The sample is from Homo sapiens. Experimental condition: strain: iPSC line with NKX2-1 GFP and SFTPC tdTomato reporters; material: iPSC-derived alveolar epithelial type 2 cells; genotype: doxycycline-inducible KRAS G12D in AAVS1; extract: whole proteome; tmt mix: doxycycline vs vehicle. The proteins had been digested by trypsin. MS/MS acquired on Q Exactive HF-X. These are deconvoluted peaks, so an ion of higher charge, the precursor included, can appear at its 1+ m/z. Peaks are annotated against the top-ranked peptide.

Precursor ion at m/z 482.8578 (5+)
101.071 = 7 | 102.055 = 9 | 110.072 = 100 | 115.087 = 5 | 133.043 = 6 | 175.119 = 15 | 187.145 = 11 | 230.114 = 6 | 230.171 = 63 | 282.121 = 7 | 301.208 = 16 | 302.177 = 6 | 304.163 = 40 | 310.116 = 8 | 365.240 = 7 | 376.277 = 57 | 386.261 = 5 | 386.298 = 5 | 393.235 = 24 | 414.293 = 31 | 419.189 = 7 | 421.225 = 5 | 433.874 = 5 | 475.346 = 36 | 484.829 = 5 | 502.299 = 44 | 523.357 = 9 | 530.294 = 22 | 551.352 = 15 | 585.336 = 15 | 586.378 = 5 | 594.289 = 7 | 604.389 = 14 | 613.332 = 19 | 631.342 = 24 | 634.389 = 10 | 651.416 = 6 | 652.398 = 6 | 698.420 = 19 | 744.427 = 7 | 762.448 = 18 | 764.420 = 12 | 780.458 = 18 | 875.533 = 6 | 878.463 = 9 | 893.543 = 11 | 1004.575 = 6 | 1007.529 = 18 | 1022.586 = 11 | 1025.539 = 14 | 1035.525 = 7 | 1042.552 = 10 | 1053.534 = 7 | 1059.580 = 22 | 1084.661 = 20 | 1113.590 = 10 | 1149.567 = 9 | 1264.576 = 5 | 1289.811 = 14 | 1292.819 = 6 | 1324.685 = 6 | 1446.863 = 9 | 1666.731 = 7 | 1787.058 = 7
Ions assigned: [(175.119, "y(1)"), (304.163, "y(2)"), (419.189, "y(3)"), (1042.552, "y(6)"), (1113.590, "y(7)"), (301.208, "b(1)"), (414.293, "b(2)"), (551.352, "b(3)"), (652.398, "b(4)"), (780.458, "b(5)"), (893.543, "b(6)"), (1022.586, "b(7)"), (1324.685, "y(9)-CH4SO"), (634.389, "b(4)-H2O"), (762.448, "b(5)-H2O"), (875.533, "b(6)-H2O"), (1004.575, "b(7)-H2O"), (386.298, "a(2)"), (523.357, "a(3)"), (101.071, "immonium Q"), (102.055, "immonium E"), (110.072, "immonium H"), (230.171, "intact tag")]
Interpretation: (tmt)-ALHTQLEM(ox)QAK(tmt)EHDER, 0.99
Modifications: a TMT 6/10/11-plex tag on the N-terminus, oxidation on M8 and a TMT 6/10/11-plex tag on K11 | Molecular formula: C96[13C]8H170N28[15N]2O33S | Precursor error: +2.1 ppm | Share of listed intensity explained: 44% | Protein: Golgin subfamily B member 1 (GOLGB1, Q14789) | Location: 1438-1453 | Taxon: Homo sapiens | Neutral mass: 2409.253 Da